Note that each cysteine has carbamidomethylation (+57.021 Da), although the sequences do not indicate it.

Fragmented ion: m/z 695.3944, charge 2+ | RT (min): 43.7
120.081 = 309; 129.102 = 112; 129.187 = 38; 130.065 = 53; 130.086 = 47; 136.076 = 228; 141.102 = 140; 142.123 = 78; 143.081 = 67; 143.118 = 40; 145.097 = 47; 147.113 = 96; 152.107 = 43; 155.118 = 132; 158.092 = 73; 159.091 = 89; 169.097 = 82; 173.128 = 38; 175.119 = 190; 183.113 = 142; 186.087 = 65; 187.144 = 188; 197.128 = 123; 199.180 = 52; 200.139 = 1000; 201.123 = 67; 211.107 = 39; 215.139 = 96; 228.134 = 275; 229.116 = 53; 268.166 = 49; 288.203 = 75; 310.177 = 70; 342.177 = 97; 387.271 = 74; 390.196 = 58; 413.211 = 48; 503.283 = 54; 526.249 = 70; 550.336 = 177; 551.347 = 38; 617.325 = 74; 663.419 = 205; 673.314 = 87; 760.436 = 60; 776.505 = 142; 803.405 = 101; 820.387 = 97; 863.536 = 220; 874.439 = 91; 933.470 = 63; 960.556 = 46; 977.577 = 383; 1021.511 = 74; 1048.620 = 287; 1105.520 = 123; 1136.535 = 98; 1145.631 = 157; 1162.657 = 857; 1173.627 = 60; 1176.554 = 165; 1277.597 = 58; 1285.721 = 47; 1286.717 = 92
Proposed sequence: NINANSLLYVIR
How sure: 99%
Modifications: none | Chemical formula: C62H104N18O18 | Theoretical neutral mass: 1388.7776 Da | Error: -2.4 ppm | Intensity explained: 58% | Cleavages seen: 10 of 11 | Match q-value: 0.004 | Specificity: one end was not made by the enzyme | Residues the ladder does not order: N1-I2
Ion assignments:
120.081 = 309 unknown; 129.102 = 112 unknown; 129.187 = 38 unknown; 130.065 = 53 unknown; 130.086 = 47 unknown; 136.076 = 228 Imm-Y; 141.102 = 140 unknown; 142.123 = 78 unknown; 143.081 = 67 unknown; 143.118 = 40 unknown; 145.097 = 47 unknown; 147.113 = 96 unknown; 152.107 = 43 unknown; 155.118 = 132 unknown; 158.092 = 73 y1-NH3; 159.091 = 89 unknown; 169.097 = 82 unknown; 173.128 = 38 int. SL-CO; 175.119 = 190 y1; 183.113 = 142 int. SL-H2O; 186.087 = 65 int. NA; 187.144 = 188 unknown; 197.128 = 123 unknown; 199.180 = 52 unknown; 200.139 = 1000 a2; 201.123 = 67 int. SL; 211.107 = 39 b2-NH3; 215.139 = 96 unknown; 228.134 = 275 b2; 229.116 = 53 unknown; 268.166 = 49 unknown; 288.203 = 75 y2; 310.177 = 70 unknown; 342.177 = 97 b3; 387.271 = 74 y3; 390.196 = 58 unknown; 413.211 = 48 b4; 503.283 = 54 unknown; 526.249 = 70 unknown; 550.336 = 177 y4; 551.347 = 38 unknown; 617.325 = 74 unknown; 663.419 = 205 y5; 673.314 = 87 unknown; 760.436 = 60 unknown; 776.505 = 142 y6; 803.405 = 101 unknown; 820.387 = 97 unknown; 863.536 = 220 y7; 874.439 = 91 unknown; 933.470 = 63 unknown; 960.556 = 46 y8-NH3; 977.577 = 383 y8; 1021.511 = 74 unknown; 1048.620 = 287 y9; 1105.520 = 123 unknown; 1136.535 = 98 unknown; 1145.631 = 157 y10-NH3; 1162.657 = 857 y10; 1173.627 = 60 unknown; 1176.554 = 165 unknown; 1277.597 = 58 unknown; 1285.721 = 47 unknown; 1286.717 = 92 unknown

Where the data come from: Digestion: trypsin. Spectra were acquired by HCD fragmentation; the instrument was Q Exactive HF.